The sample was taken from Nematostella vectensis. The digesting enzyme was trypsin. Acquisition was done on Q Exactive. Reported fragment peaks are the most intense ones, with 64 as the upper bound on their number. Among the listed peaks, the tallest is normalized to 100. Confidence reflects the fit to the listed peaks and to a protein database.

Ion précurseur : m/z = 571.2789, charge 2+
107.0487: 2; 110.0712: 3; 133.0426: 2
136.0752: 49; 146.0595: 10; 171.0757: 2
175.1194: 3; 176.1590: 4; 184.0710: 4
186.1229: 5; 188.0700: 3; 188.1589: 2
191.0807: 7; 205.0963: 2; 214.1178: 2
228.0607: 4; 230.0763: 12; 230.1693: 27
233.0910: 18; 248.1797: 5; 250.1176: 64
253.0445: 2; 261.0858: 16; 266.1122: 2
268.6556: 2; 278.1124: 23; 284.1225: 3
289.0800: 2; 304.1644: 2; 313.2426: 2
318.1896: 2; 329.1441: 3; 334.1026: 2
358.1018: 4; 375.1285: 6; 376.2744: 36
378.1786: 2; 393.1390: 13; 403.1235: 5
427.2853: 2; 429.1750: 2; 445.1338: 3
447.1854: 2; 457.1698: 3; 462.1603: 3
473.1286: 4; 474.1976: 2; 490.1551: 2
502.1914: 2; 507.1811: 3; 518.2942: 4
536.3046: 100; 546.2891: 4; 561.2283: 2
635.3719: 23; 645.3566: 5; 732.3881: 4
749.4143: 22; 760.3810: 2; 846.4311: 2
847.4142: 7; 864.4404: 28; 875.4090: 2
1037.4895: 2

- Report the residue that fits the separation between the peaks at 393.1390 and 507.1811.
  The residue matching the gap of 114.0421 is asparagine (N), residue mass 114.0429.

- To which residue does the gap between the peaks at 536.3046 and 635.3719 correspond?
  The observed gap, 99.0673, agrees with the residue mass of valine (V), 99.0684.

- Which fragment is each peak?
  133.0426 = imm C(cam) | 136.0752 = imm Y | 186.1229 = int. NV-CO | 214.1178 = int. NV | 230.0763 = int. DN | 230.1693 = intact tag | 250.1176 = a2 | 261.0858 = b2-NH3 | 278.1124 = b2 | 329.1441 = int. DNV | 375.1285 = b3-H2O | 376.2744 = y1 | 393.1390 = b3 | 490.1551 = b4-NH3 | 507.1811 = b4 | 518.2942 = y2-H2O | 536.3046 = y2 | 635.3719 = y3 | 732.3881 = y4-NH3 | 749.4143 = y4 | 846.4311 = y5-H2O | 847.4142 = y5-NH3 | 864.4404 = y5

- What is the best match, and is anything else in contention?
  {"NYDNVC(cam)K(tmt)": "99%"}

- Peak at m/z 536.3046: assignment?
  The annotation at m/z 536.3046 is y2, which stands for the last 2 residues (CK), charge 1+.